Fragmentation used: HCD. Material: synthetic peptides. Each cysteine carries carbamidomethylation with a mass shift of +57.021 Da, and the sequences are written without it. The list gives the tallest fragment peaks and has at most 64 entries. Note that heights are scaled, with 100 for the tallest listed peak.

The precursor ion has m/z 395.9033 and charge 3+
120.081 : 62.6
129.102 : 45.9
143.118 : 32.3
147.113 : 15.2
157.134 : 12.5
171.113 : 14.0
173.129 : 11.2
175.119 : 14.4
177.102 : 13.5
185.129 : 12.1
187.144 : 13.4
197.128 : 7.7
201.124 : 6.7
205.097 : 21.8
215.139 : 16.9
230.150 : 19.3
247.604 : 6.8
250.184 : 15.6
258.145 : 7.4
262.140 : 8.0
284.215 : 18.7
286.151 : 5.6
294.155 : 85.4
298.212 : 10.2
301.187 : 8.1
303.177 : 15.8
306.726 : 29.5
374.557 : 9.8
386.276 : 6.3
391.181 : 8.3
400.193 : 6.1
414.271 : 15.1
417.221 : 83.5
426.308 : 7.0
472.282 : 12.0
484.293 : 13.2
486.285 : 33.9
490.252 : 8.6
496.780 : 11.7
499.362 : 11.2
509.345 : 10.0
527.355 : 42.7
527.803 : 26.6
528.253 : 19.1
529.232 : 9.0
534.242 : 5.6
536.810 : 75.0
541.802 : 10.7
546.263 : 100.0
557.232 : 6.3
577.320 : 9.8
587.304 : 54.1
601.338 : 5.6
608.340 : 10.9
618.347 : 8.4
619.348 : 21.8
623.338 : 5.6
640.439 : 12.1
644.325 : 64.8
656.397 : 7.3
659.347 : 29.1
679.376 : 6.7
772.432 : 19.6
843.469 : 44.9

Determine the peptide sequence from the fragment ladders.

A neutral mass of 1184.688 Da follows from the precursor at m/z 395.9033 with charge 3+.

Start at 19.018 (water plus a proton) and follow the y series from the C-terminus:
y1 175.119: +156.101 = R
y2 303.177: +128.058 = Q
y3 417.221: +114.044 = N
y4 546.263: +129.042 = E
y5 659.347: +113.084 = L/I
y6 772.432: +113.085 = L/I
y7 843.469: +71.037 = A
The whole peptide (MH+) lies 342.23 above the last y ion, matching a stretch of undetermined residues

Start at 1.007 (a proton) and follow the b series from the N-terminus:
b2 215.139: +214.132 = a gap (could be L/I + T, in either order)
b4 414.271: +199.132 = a gap (could be A + K, in either order)
b5 527.355: +113.084 = L/I
b6 640.439: +113.084 = L/I

b 215.139 plus y 843.469 differs from the neutral mass plus two protons by 128.09 = K

That gives [gap 214.132]KALLENQR; these steps do not settle the rest. Mass does not tell L from I, so L stands for either.

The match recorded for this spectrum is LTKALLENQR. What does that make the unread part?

The gap of 214.132 is LT, calculated 214.132.
The whole peptide comes to 1184.688 Da, against 1184.688 measured.

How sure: 0.99
Peak assignments:
int AL-CO	157.134
y1	175.119
int AL	185.129
a2	187.144
b2-H2O	197.128
b2	215.139
int TK	230.150
y2-NH3	286.151
int ALL	298.212
int TKA	301.187
y2	303.177
a4	386.276
y3-NH3	400.193
b4	414.271
y3	417.221
int KALL	426.308
y8 2+	486.285
a5	499.362
b5-H2O	509.345
b5	527.355
y9-H2O 2+	527.803
y4-H2O	528.253
y4-NH3	529.232
y9 2+	536.810
y4	546.263
b6	640.439
y5	659.347
y6	772.432
y7	843.469